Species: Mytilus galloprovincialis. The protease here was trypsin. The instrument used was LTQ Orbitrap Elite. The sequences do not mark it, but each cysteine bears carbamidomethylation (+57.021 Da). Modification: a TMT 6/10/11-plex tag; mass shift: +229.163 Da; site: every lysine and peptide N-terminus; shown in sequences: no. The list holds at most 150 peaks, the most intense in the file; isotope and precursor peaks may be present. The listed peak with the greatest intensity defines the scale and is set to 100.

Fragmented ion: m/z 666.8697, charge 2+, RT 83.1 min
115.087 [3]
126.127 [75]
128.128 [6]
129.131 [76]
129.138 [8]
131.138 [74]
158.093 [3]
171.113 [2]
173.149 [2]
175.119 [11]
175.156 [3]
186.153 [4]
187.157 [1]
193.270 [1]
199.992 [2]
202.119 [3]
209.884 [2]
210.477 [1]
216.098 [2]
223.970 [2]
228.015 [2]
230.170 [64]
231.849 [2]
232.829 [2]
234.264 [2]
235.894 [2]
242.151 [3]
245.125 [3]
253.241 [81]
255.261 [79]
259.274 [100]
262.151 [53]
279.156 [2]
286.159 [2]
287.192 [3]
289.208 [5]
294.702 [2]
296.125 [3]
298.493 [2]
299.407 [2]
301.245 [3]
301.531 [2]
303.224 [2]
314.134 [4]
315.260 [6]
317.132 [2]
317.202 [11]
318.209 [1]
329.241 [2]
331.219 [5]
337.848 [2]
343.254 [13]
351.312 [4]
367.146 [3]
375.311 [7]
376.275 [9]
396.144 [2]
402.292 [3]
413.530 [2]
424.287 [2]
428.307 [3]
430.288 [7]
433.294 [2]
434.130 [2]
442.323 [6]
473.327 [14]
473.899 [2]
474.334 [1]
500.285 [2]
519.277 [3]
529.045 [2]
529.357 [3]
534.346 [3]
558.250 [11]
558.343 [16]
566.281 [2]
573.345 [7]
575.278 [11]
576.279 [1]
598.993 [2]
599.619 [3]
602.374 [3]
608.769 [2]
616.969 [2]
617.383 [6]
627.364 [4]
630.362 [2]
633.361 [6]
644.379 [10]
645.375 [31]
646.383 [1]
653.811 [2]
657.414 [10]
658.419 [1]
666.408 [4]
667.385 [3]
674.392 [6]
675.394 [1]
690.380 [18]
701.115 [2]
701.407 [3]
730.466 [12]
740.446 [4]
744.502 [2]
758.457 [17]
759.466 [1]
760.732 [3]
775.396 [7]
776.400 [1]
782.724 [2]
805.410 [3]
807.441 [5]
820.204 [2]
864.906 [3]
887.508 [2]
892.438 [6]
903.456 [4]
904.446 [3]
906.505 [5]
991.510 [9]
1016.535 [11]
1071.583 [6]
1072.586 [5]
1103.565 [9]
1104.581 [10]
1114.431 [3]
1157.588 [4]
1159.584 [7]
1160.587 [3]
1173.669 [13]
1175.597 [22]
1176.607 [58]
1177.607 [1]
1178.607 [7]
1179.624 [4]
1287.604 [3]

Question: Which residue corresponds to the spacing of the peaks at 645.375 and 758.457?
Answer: The gap is 113.082, which matches leucine or isoleucine (L/I), residue mass 113.084.

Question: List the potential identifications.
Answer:
* SLQSLPTDSR: very strong

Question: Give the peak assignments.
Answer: 129.131: reporter ion; 126.127: reporter ion; 131.138: reporter ion; 230.170: cleaved tag; 262.151: y2; 645.375: b4; 758.457: b5; 558.343: b3; 730.466: a5; 317.202: b1; 558.250: y5-NH3; 575.278: y5; 1016.535: y9; 175.119: y1; 129.138: reporter ion; 775.396: y7; 430.288: b2; 128.128: reporter ion; 1071.583: b8; 617.383: a4; 289.208: a1; 1072.586: b8 M+1; 627.364: b4-H2O; 314.134: int(PTD); 903.456: y8; 740.446: b5-H2O; 158.093: y1-NH3; 402.292: a2; 245.125: y2-NH3; 296.125: int(PTD-H2O); 646.383: b4 M+1; 759.466: b5 M+1; 576.279: y5 M+1; 318.209: b1 M+1; 776.400: y7 M+1

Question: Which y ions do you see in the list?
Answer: y1, y2, y5, y7, y8 and y9.